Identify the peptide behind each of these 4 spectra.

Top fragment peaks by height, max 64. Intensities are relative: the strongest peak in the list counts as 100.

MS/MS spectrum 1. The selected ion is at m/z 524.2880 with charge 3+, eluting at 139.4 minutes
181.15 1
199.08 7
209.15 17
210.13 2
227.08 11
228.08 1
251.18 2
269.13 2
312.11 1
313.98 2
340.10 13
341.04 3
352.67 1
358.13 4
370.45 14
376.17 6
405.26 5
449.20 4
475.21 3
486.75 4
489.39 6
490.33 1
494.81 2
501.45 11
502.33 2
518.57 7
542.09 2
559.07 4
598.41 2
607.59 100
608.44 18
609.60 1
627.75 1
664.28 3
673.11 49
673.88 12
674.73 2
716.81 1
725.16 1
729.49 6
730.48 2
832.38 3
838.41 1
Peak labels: a(2) at 199.08, b(2)-H2O at 209.15, b(2) at 227.08, b(3)-H2O at 340.10, b(3) at 358.13, y(4)++ at 370.45, y(1) at 376.17, y(10)+++ at 486.75, y(2) at 489.39, y(2) isotope at 490.33, y(6)++ at 501.45, y(7)++ at 559.07, y(8)++ at 607.59, y(9)++ at 673.11, y(10)++ at 729.49, b(7) at 832.38
Hits:
- IP(ox)MPDFDLHLK(tmt), 85%
- IPM(ox)PDFDLHLK(tmt), 15%
The fragments leave the site open.
Theoretical neutral mass: 1569.8428 Da
Error: -0.4 ppm
Intensity explained: 75%
Organism: Homo sapiens
Stretches of unproven order: F6-D7, L8-H9

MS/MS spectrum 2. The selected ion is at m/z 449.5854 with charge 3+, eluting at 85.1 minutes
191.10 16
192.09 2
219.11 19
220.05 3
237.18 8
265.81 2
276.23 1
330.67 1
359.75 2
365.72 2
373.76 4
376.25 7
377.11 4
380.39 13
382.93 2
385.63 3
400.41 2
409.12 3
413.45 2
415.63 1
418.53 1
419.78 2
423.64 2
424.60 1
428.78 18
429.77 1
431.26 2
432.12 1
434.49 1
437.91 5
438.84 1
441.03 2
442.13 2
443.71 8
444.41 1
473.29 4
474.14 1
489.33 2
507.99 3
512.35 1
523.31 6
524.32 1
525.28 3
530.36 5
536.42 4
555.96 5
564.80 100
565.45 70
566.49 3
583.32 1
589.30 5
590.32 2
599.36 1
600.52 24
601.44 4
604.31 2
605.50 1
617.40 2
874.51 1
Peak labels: a(2) at 191.10, b(2) at 219.11, y(2)++ at 237.18, y(1) at 376.25, y(5)++ at 382.93, b(8)++ at 409.12, b(9)-H2O++ at 428.78, b(9)++ at 437.91, p-H2O+++ at 443.71, y(2) at 473.29, y(2) isotope at 474.14, y(7)++ at 507.99, y(3) at 530.36, y(8)++ at 536.42, y(9)++ at 564.80, y(10)++ at 600.52, y(4) at 617.40
Hits:
- FAGGLHFSGPK(tmt), 99%
Theoretical neutral mass: 1345.7346 Da
Error: -0.1 ppm
Intensity explained: 58%
Organism: Homo sapiens
Stretches of unproven order: L5-H6

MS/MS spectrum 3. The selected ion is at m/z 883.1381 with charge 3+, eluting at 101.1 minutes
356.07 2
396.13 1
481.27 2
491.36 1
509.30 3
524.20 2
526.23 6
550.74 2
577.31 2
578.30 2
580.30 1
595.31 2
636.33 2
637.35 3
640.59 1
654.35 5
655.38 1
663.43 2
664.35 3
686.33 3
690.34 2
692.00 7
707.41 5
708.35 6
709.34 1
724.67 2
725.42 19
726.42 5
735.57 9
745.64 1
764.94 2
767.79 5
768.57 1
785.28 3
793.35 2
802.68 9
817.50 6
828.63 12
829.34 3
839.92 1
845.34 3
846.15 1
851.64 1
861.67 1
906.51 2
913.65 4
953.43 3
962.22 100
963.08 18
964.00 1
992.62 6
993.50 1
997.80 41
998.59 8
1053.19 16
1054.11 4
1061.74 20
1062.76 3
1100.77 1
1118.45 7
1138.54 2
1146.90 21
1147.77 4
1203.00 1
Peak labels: b(6)-NH3 at 509.30, b(6) at 526.23, b(7)-NH3 at 637.35, b(7) at 654.35, b(7) isotope at 655.38, y(11)++ at 663.43, y(5) at 664.35, y(12)++ at 692.00, b(8)-H2O at 707.41, b(8) at 725.42, b(8) isotope at 726.42, y(13)++ at 735.57, y(23)+++ or b(18)++ at 802.68, y(15)++ at 828.63, y(17)++ at 913.65, y(18)++ at 962.22, y(19)++ at 997.80, y(20)++ at 1061.74, y(21)++ at 1118.45, y(22)++ at 1146.90
Hits:
- GGQIGLQAPGLSVSGPQGHLESGSGK(tmt), 99%
Theoretical neutral mass: 2646.3928 Da
Error: -0.1 ppm
Intensity explained: 68%
Organism: Homo sapiens
Stretches of unproven order: G1-I4, G10-L11, S12-V13, P16-E21, S22-K26

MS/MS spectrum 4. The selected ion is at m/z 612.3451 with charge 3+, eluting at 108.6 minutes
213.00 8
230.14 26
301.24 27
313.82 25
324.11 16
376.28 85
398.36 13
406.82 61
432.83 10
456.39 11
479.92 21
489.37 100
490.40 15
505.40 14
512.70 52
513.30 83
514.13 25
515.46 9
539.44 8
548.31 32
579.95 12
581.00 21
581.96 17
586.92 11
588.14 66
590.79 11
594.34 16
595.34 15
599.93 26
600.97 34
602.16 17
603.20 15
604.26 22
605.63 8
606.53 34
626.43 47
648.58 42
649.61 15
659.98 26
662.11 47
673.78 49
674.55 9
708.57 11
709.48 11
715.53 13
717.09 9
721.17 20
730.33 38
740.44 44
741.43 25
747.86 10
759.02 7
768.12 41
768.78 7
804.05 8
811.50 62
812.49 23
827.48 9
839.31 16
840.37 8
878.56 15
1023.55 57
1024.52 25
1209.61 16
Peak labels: b(1) at 301.24, y(3)++ at 313.82, y(1) at 376.28, b(2) at 398.36, y(2) at 489.37, y(2) isotope at 490.40, b(3) at 513.30, b(3) isotope at 514.13, y(7)-H2O++ at 539.44, y(7)++ at 548.31, b(4)-H2O at 594.34, p-H2O+++ at 606.53, y(3) at 626.43, y(9)++ at 662.11, b(10)++ at 673.78, b(11)++ at 730.33, b(5) at 740.44, b(5) isotope at 741.43, y(11)-H2O++ at 759.02, y(11)++ at 768.12, b(6) at 811.50, y(4) at 812.49, b(8) at 1023.55, b(9) at 1209.61
Hits:
- (tmt)-APDVQAPDWHLK(tmt), 99%
Theoretical neutral mass: 1834.0143 Da
Error: -0.5 ppm
Intensity explained: 55%
Organism: Homo sapiens
Stretches of unproven order: V4-Q5, P7-D8

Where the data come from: Source species: Homo sapiens. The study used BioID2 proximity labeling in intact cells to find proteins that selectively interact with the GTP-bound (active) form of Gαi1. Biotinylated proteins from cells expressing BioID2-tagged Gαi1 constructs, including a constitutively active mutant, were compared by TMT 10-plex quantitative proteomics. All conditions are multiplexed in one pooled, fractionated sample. The proteins had been digested by trypsin. Data were collected with CID fragmentation on Orbitrap Fusion. Fragment masses are of low resolution, good to about 0.5 m/z.